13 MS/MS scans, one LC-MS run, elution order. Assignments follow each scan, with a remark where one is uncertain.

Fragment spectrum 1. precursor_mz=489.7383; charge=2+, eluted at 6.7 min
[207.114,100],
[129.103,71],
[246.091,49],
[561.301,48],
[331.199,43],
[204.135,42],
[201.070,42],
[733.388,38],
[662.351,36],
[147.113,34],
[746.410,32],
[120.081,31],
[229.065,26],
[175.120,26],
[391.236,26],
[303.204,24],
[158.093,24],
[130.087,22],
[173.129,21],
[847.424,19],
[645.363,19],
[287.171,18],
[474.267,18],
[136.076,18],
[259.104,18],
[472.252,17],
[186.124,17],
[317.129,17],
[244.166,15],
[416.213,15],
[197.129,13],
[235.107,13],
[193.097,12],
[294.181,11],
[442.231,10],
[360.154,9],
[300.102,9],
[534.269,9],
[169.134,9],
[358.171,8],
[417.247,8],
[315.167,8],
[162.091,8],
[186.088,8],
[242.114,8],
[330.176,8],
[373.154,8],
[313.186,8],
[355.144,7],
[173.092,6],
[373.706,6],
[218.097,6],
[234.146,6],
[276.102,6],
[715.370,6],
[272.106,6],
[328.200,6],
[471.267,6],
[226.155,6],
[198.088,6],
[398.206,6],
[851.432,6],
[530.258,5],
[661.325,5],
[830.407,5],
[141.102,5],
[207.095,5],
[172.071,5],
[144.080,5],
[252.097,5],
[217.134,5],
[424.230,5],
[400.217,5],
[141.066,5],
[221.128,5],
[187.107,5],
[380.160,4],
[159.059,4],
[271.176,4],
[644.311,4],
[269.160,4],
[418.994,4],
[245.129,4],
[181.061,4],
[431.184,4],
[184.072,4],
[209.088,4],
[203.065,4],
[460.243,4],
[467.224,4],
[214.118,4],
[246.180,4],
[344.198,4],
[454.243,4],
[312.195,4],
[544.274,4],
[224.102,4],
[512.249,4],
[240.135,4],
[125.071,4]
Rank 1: MNAQTQASK
Confidence: possible, 50%
Next best: MNATQQASK (unlikely, 25%)
These differ by one swap of neighbours.
Measured neutral mass: 977.462 Da
Peak assignments (top candidate):
129.103	y1-H2O
130.087	y1-NH3
147.113	y1
218.097	a2
229.065	b2-NH3
234.146	y2
246.091	b2
287.171	y3-H2O
300.102	b3-NH3
317.129	b3
358.171	internal-QTQ
416.213	y4-NH3
662.351	y6
715.370	y7-H2O
733.388	y7
830.407	y8-NH3
847.424	y8

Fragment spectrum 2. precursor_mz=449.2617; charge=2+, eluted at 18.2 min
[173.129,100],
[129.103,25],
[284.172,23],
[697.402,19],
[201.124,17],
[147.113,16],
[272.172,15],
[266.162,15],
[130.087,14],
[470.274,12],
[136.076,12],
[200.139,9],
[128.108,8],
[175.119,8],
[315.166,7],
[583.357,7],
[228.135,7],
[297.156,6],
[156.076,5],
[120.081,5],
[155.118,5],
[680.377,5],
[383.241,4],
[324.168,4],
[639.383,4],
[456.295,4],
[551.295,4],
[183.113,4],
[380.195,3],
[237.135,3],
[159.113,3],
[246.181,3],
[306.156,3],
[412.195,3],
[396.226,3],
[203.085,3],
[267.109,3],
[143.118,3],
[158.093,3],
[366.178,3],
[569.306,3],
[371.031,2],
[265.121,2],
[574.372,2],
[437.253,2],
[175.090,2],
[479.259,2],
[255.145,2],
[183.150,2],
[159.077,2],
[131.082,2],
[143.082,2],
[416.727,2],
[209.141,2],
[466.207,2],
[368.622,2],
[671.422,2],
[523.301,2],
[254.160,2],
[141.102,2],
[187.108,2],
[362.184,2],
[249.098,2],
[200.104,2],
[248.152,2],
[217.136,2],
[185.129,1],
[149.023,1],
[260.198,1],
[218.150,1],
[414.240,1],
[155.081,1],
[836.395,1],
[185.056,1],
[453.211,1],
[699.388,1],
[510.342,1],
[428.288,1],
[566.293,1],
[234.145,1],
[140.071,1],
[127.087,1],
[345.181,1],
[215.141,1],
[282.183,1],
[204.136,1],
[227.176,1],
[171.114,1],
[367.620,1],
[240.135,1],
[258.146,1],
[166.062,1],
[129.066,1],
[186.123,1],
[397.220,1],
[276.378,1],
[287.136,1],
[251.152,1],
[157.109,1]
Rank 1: SINISVHK
Confidence: probable, 95%
Next best: none close
Calculated monoisotopic mass: 896.5080 Da; Bonds covered: 6 of 7; Measured neutral mass: 896.509 Da; Residues the ladder does not order: S1-I2
Peak assignments:
129.103	y1-H2O
130.087	y1-NH3
147.113	y1
159.113	internal-SV-CO
173.129	a2
183.113	b2-H2O
187.108	internal-SV
200.139	internal-IN-CO
201.124	b2
209.141	internal-VH-CO
228.135	internal-IN
237.135	internal-VH
266.162	y2-H2O
284.172	y2
297.156	b3-H2O
306.156	internal-SVH-H2O
315.166	b3
324.168	internal-SVH
383.241	y3
437.253	internal-ISVH
470.274	y4
583.357	y5
680.377	y6-NH3
697.402	y6

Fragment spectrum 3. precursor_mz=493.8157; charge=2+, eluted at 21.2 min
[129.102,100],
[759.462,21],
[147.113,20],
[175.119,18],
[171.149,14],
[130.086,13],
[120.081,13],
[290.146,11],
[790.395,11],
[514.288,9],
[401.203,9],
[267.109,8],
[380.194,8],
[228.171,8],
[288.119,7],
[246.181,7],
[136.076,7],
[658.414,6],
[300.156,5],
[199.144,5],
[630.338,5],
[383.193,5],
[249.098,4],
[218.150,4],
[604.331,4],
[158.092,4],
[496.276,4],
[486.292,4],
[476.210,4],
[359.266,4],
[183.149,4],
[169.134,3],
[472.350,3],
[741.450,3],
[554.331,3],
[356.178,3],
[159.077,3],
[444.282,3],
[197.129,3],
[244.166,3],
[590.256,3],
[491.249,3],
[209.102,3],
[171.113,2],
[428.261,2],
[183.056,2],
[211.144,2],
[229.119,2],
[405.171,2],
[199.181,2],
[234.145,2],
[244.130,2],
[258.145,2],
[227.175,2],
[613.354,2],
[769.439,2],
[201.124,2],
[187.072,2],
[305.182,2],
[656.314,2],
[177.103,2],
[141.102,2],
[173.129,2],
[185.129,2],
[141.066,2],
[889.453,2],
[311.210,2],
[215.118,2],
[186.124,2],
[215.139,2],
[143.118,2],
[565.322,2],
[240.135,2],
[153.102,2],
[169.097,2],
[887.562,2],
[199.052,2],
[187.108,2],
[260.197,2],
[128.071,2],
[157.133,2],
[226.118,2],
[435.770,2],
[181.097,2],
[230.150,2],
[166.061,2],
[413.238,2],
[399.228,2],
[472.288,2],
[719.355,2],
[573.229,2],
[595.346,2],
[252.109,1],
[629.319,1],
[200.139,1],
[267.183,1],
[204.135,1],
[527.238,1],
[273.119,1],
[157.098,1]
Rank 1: VKTGELLVK
Confidence: probable, 95%
Next best: none close
Calculated monoisotopic mass: 985.6172 Da; Bonds covered: 7 of 8; Measured neutral mass: 985.617 Da; Residues the ladder does not order: G4-E5
Peak assignments:
129.102	y1-H2O
130.086	y1-NH3
147.113	y1
211.144	b2-NH3
228.171	b2
246.181	y2
258.145	b5(2+)
288.119	internal-TGE
300.156	internal-GEL
311.210	b3-H2O
359.266	y3
401.203	internal-TGEL
413.238	internal-GELL
435.770	y8-NH3(2+)
444.282	y8(2+)
472.350	y4
658.414	y6
741.450	b7
759.462	y7
887.562	y8

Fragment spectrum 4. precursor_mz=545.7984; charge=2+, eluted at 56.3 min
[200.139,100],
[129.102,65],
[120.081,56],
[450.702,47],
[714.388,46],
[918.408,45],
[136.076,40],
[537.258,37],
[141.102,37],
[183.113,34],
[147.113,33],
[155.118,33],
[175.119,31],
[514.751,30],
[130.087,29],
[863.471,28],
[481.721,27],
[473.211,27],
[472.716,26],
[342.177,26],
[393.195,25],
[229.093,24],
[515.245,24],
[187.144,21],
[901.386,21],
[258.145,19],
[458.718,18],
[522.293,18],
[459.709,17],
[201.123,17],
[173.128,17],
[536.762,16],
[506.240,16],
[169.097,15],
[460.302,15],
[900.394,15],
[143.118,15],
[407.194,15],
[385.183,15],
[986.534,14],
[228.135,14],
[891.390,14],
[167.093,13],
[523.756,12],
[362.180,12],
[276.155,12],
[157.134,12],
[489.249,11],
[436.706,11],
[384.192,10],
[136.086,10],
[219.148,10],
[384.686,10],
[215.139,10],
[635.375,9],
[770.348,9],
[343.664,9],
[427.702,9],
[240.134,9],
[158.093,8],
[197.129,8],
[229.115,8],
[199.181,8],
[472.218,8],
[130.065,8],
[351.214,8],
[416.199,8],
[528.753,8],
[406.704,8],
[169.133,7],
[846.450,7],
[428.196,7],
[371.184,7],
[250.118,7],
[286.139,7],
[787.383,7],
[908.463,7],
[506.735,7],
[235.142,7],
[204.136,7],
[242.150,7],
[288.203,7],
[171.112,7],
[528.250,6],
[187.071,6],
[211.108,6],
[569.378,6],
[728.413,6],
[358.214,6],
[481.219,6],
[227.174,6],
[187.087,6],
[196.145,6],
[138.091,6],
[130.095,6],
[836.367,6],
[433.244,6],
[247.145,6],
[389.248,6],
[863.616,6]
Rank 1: NINNIFVEK
Confidence: probable, 85%
Next best: none close
Calculated monoisotopic mass: 1089.5819 Da; Bonds covered: 6 of 8; Measured neutral mass: 1089.582 Da; Residues the ladder does not order: N1-I2, F6-V7
Peak assignments:
120.081	Imm-F
129.102	y1-H2O
130.087	y1-NH3
147.113	y1
200.139	a2
211.108	b2-NH3
228.135	b2
258.145	y2-H2O
276.155	y2
342.177	b3
489.249	internal-NNIF
522.293	y4
635.375	y5

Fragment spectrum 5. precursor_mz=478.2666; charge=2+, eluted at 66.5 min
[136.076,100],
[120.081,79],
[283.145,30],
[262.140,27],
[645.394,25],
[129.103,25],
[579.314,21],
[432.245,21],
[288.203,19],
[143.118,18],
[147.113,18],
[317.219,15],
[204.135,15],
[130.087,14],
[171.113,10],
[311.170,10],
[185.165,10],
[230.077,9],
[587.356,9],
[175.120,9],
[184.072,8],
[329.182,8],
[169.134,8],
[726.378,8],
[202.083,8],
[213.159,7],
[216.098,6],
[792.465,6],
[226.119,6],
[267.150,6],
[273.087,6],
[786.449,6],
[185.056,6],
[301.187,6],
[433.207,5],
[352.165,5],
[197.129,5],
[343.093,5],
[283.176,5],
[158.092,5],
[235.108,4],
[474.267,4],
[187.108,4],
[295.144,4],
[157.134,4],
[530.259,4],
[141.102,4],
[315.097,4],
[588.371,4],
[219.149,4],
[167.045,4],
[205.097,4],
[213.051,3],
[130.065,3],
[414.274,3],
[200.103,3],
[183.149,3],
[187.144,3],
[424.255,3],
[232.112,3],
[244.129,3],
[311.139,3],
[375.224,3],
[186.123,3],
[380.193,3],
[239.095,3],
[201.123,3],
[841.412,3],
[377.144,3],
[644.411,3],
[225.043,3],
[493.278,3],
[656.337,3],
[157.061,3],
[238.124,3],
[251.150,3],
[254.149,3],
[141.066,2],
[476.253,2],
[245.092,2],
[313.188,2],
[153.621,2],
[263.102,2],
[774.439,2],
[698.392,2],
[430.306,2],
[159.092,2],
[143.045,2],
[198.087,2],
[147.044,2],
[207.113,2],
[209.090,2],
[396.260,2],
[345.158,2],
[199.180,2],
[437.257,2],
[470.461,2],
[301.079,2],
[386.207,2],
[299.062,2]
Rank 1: YFGGTLLGK
Confidence: probable, 95%
Next best: none close
Calculated monoisotopic mass: 954.5175 Da; Bonds covered: 7 of 8; Measured neutral mass: 954.519 Da; Residues the ladder does not order: G4-T5
Peak assignments:
120.081	Imm-F
129.103	y1-H2O
130.087	y1-NH3
136.076	Imm-Y
143.118	internal-LG-CO
147.113	y1
171.113	internal-LG
186.123	y2-H2O
187.108	y2-NH3
198.087	internal-GGT-H2O
204.135	y2
205.097	internal-FG
216.098	internal-GGT
283.145	a2
311.139	b2
317.219	y3
329.182	internal-GGTL
430.306	y4
588.371	y6
645.394	y7
792.465	y8

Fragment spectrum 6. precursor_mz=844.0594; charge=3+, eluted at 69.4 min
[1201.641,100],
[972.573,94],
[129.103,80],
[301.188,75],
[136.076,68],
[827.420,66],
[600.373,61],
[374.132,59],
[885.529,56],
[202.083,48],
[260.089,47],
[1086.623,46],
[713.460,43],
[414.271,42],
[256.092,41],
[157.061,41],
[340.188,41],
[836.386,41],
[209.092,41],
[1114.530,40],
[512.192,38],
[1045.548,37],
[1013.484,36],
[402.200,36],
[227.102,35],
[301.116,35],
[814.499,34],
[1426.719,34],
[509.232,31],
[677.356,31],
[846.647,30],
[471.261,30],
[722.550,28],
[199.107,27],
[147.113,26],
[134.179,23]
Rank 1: no reliable match
Measured neutral mass: 2529.156 Da
Seems to contain ions of: NSGDLDNSATLSVIGPK (2+), giving y1 147.113, b2 202.083, y3 301.188, b4 374.132, y4 414.271, y6 600.373, y7 713.460, y8 814.499, y10 972.573, y12 1201.641

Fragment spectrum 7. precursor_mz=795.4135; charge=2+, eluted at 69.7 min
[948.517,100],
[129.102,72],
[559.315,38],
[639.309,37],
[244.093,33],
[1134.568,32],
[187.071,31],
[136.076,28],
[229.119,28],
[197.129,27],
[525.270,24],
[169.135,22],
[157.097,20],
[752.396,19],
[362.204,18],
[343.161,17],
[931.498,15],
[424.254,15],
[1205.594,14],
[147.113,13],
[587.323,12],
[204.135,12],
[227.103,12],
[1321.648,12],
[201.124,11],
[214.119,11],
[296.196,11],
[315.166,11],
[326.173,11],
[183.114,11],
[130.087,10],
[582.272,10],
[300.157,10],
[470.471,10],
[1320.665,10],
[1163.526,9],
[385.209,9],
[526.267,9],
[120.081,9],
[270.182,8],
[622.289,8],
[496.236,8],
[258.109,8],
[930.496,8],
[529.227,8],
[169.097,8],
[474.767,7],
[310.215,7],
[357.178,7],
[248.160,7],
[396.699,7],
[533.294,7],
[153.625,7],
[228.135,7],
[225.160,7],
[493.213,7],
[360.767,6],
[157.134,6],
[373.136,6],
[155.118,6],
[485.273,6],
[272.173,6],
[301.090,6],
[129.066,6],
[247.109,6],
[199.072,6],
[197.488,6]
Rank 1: none found
Measured neutral mass: 1588.812 Da

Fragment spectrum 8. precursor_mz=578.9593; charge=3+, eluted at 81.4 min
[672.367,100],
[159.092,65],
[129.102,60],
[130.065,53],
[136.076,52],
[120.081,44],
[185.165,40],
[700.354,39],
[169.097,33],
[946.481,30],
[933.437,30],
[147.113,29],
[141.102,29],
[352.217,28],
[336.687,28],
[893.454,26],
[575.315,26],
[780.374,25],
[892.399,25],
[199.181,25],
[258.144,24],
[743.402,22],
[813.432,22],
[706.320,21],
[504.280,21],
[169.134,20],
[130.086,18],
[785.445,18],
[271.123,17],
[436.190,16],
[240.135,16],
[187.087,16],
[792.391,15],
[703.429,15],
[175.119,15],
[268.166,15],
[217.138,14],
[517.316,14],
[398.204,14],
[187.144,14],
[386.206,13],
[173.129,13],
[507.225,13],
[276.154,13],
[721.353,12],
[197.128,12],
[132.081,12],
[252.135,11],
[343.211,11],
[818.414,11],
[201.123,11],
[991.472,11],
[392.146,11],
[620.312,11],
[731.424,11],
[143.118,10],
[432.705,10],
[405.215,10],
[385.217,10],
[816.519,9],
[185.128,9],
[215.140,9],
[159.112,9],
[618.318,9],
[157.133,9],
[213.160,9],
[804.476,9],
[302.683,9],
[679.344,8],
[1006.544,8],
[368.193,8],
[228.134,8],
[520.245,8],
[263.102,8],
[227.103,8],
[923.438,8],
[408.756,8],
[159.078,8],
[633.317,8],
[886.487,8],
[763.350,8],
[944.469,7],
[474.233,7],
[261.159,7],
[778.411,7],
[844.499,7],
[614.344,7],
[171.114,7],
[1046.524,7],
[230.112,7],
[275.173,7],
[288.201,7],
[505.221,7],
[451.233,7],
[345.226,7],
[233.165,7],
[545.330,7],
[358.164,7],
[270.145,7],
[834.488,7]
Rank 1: unidentified
Measured neutral mass: 1733.856 Da

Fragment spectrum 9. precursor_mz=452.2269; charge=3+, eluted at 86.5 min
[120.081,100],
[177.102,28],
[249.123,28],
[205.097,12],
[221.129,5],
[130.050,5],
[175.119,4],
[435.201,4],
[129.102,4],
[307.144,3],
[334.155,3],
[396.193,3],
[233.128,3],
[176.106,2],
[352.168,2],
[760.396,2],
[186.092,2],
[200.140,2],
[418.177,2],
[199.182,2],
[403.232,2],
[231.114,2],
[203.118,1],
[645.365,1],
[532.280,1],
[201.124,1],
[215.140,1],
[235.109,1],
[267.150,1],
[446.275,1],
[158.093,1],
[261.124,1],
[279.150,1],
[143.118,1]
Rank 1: GFDFKDIEIDR
Confidence: probable, 85%
Next best: none close
Calculated monoisotopic mass: 1353.6565 Da; Bonds covered: 6 of 10; Measured neutral mass: 1353.659 Da; Residues the ladder does not order: G1-F2, D3-K5, I9-D10
Peak assignments:
120.081	Imm-F
158.093	y1-NH3
175.119	y1
177.102	a2
205.097	b2
403.232	y3
532.280	y4
645.365	y5
760.396	y6

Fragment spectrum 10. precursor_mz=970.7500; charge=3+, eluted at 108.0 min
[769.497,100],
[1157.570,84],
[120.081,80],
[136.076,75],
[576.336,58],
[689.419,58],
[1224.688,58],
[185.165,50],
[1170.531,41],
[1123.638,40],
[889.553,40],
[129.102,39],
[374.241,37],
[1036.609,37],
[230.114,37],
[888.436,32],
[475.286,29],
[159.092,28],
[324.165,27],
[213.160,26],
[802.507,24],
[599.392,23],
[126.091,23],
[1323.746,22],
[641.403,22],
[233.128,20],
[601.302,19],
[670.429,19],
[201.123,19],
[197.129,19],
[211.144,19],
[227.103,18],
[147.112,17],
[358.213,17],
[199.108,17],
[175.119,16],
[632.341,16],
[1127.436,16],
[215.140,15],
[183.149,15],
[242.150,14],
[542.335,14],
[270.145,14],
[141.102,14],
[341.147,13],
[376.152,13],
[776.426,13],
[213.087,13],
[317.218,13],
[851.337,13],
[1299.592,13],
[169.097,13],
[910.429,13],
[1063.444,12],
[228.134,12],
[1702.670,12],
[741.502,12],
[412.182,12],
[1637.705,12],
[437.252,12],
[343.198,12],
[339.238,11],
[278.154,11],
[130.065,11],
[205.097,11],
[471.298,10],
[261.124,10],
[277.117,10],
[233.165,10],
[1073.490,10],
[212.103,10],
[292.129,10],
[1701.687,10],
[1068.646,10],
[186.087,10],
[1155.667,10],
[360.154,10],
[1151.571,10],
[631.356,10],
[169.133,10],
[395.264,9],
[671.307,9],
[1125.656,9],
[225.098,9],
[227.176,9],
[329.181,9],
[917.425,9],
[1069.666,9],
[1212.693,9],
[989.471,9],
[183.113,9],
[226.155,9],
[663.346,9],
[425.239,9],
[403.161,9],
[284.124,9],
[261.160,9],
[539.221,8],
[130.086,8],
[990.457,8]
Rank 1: AGFETLVEAGYAPENAYFEC(cam)M(ox)HEMK
Confidence: possible, 55%
Next best: none close
Measured neutral mass: 2909.228 Da
Peak assignments:
120.081	Imm-F
129.102	y1-H2O
130.086	y1-NH3
136.076	Imm-Y
147.112	y1
261.124	y2-NH3
278.154	y2
601.302	b6-H2O
851.337	y6
1063.444	y8-CH4SO
1127.436	y8
1701.687	y13

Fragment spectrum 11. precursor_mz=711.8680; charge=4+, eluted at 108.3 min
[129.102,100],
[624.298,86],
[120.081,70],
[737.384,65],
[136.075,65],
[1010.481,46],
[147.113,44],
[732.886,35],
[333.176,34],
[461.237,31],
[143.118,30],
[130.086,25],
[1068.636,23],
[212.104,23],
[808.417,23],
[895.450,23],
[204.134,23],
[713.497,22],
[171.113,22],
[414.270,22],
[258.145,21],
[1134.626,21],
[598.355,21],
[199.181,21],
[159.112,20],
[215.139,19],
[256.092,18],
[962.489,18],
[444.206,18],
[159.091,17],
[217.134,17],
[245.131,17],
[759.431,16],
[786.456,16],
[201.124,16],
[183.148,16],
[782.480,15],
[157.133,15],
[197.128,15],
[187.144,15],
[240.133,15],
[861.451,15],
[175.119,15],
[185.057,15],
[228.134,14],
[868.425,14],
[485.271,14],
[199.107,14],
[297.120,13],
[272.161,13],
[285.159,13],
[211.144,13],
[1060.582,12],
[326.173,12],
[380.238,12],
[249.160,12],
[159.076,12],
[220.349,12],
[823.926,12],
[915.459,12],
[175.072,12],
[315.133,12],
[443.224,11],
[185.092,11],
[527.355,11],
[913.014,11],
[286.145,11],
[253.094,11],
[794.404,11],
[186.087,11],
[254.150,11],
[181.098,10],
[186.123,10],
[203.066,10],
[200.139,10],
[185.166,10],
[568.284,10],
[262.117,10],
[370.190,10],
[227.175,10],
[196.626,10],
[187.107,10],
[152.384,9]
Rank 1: KAGLDIIAITDHDTISGIDSALYQGEK
Confidence: confident, 99%
Next best: none close
Calculated monoisotopic mass: 2843.4553 Da; Bonds covered: 14 of 26; Measured neutral mass: 2843.443 Da; Residues the ladder does not order: K1-A2, G3-D5, I7-A8, I9-T14, I15-G17, G25-E26
Peak assignments:
120.081	b3-H2O(2+)
129.102	y1-H2O
130.086	y1-NH3
136.075	Imm-Y
143.118	internal-GL-CO
147.113	y1
159.076	internal-SA
171.113	internal-GL
175.072	internal-DS-CO
185.057	internal-DS-H2O
186.087	internal-QG
187.144	internal-IT-CO
197.128	internal-IT-H2O
199.181	internal-II-CO
200.139	b2
201.124	internal-IS
203.066	internal-DS
215.139	internal-IT
227.175	internal-II
240.133	b3-NH3
253.094	internal-DH
254.150	internal-SAL-H2O
258.145	y2-H2O
272.161	internal-SAL
333.176	y3
443.224	y4-H2O
444.206	y4-NH3
461.237	y4
485.271	b5
598.355	b6
624.298	y5
732.886	b14(2+)
737.384	y6
782.480	b8
808.417	y7
861.451	b17(2+)
895.450	y8
1010.481	y9

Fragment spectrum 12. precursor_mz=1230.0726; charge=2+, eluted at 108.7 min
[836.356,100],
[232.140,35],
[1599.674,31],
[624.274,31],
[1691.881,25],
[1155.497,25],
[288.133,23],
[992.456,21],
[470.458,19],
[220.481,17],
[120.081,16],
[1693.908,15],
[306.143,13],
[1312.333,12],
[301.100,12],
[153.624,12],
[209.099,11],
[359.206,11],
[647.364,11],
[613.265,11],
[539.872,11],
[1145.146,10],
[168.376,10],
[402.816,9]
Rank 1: FGTVLENVVTDEYGVPDYNDGR
Confidence: probable, 90%
Next best: none close
Calculated monoisotopic mass: 2458.1288 Da; Bonds covered: 7 of 21; Measured neutral mass: 2458.131 Da; Residues the ladder does not order: F1-T3, V4-V8, V9-E12, G14-V15, P16-D17, Y18-D20, G21-R22
Peak assignments:
120.081	Imm-F
232.140	y2
288.133	b3-H2O
306.143	b3
624.274	y5
836.356	y7
992.456	y9
1155.497	y10
1599.674	y14

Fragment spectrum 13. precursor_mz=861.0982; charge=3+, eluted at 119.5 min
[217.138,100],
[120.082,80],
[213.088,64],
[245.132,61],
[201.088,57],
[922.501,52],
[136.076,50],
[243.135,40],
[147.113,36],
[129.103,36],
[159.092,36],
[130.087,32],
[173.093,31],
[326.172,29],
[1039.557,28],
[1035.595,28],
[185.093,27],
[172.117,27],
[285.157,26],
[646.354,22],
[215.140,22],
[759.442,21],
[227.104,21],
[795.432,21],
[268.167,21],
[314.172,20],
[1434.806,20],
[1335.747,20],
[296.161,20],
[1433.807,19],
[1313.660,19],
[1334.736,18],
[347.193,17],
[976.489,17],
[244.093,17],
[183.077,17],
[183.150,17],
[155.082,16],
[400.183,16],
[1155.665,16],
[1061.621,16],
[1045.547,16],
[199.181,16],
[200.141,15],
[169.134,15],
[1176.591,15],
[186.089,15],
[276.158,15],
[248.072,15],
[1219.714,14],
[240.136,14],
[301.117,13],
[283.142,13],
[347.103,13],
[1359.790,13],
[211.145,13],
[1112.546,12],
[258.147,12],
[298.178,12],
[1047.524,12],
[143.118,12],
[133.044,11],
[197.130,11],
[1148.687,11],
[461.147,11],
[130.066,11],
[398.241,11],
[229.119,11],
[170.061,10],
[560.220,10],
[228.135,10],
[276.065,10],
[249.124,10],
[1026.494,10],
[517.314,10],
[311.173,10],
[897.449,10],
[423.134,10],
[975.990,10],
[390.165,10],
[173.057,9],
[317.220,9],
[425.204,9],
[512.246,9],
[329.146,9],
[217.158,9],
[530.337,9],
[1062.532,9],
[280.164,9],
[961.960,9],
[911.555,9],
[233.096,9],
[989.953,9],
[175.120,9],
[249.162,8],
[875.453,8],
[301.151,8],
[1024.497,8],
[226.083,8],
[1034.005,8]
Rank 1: no confident match
Measured neutral mass: 2580.273 Da

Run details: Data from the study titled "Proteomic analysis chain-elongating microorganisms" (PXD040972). Sample details: organism: Clostridium kluyveri-dominated enrichment culture; material: cell pellet; medium: mineral medium. The digestion used trypsin. For these measurements the instrument was Q Exactive and fragmentation was done by HCD.